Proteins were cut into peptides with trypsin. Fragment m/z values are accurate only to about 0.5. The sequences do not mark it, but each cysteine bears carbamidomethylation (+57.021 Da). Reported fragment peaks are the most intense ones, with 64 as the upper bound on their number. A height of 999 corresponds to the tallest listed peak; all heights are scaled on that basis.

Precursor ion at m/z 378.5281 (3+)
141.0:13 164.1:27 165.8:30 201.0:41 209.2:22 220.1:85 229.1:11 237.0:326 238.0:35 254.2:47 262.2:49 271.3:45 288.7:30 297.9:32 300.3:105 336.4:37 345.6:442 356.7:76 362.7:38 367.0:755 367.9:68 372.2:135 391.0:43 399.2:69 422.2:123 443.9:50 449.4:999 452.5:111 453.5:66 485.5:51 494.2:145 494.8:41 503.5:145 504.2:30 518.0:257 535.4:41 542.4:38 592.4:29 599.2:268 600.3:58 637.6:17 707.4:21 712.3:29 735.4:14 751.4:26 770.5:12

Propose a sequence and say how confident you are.
1. VHGGALGE[Methyl]HDK | probable

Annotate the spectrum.
a2 209.2; b2-17 220.1; b2 237.0; y2 262.2; y5(2+) 300.3; y10(3+) 345.6; y6(2+) 356.7; y3 399.2; b5 422.2; y9(2+) 449.4; b10(2+) 494.2; y10(2+) 518.0; b6 535.4; y4 542.4; b7 592.4; y5 599.2; y5 iso1 600.3; y6 712.3; b8 735.4

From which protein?
SH3KBP1-binding protein 1 (SHKBP1, Q8TBC3), residues 247 to 257.

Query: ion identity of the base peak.
The peak at m/z 449.4 comes from y9(2+), that is, the last 9 residues (GGALGEHDK), charge 2+.

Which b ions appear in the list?
b2, b5, b6, b7, b8 and b10.